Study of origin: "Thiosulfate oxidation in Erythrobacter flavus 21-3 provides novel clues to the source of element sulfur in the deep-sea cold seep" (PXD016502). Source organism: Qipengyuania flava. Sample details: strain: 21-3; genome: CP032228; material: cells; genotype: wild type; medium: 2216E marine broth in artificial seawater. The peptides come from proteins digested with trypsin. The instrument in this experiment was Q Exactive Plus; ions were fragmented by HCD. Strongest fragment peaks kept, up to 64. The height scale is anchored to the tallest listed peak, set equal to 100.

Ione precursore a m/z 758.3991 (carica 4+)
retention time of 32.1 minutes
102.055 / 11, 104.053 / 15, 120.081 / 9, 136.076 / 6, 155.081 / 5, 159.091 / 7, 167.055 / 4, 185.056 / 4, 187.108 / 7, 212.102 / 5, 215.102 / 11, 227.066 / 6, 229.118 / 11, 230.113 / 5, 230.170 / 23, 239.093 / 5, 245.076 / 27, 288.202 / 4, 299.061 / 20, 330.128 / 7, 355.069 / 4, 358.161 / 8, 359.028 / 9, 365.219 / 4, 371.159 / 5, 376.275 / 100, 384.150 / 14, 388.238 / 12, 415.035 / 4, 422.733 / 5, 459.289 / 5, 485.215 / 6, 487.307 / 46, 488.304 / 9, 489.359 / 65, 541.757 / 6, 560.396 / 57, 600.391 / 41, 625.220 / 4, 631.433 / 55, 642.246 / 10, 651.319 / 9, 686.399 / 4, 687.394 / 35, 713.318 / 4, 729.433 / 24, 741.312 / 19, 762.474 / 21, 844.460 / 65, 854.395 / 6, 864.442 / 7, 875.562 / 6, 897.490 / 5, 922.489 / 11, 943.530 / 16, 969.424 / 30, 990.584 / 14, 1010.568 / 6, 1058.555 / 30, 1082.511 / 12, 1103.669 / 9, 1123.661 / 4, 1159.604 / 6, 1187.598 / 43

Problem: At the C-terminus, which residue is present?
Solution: Lysine, symbol K.

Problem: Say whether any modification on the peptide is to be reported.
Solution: Yes, report a TMT 6/10/11-plex tag on the N-terminus and a TMT 6/10/11-plex tag on K26.

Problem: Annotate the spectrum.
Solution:
376.275 → y1 +K[TMT6plex]
489.359 → y2 +L
560.396 → y3 +A
631.433 → y4 +A
762.474 → y5 +M
875.562 → y6 +L
990.584 → y7 +D
1103.669 → y8 +I
922.489 → y17^2+
388.238 → b2 +[TMT6plex]-SA
487.307 → b3 +V
600.391 → b4 +I
729.433 → b5 +E
844.460 → b6 +D
943.530 → b7 +V
1058.555 → b8 +D
1187.598 → b9 +E
1159.604 → a9
155.081 → int. PG
187.108 → int. DV-CO
212.102 → int. PGG
215.102 → int. DV
227.066 → int. ED-H2O
229.118 → int. ID
245.076 → int. ED
330.128 → int. DVD
358.161 → int. IED
384.150 → int. PGGGD
102.055 → imm(E)
104.053 → imm(M)
230.170 → intact tag

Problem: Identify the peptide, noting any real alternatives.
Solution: [TMT6plex]-SAVIEDVDEPGGGDGSNVIDLMAALK[TMT6plex]
Match confidence: 99%
Alternative assignments: none close

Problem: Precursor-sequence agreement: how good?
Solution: Calculated m/z 758.3981 implies an error of +1.3 ppm.

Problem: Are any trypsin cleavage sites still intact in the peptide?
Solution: Missed cleavages: none.

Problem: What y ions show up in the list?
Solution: y1, y2, y3, y4, y5, y6, y7, y8 and y17.

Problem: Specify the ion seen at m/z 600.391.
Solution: m/z: 600.391 | Ion: b4 | Description: the first 4 residues (SAVI), charge 1+